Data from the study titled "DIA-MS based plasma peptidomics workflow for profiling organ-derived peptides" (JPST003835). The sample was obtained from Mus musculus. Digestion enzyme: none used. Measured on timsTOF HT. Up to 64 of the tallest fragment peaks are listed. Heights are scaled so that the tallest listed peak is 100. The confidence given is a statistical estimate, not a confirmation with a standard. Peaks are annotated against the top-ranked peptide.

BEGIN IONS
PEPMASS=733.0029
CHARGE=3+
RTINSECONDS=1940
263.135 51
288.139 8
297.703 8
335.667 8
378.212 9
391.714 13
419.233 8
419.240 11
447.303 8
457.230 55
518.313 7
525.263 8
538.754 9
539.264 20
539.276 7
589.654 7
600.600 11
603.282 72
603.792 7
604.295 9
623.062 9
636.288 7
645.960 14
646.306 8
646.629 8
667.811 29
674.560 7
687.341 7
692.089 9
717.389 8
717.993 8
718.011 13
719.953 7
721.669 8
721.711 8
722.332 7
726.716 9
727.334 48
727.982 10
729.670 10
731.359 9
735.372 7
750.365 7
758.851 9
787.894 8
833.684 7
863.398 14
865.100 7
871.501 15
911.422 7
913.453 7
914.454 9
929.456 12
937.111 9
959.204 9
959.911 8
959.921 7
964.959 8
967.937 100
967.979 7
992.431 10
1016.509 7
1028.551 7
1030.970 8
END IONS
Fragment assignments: y2 +PF 263.135; y7 863.398; y8 +E 992.431; y15²⁺ 964.959; b6²⁺ 391.714; b7 +M 913.453; b7²⁺ 457.230; b8²⁺ +Y 538.754; b9²⁺ +E 603.282; b10²⁺ +E 667.811; b15²⁺ 967.937; y6-H2O 731.359; p-NH3³⁺ 727.334
Putative peptide: HMRFPLMYEENSRENPF (prob. 90%)
Calculated monoisotopic mass: 2195.9881 Da
Intensity explained: 49%
Cleavages seen: 7 of 16
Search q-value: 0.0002
Species: Mus musculus
Neutral mass: 2195.987 Da
Order not shown by the fragments: H1-M2, R3-L6, N11-N15, P16-F17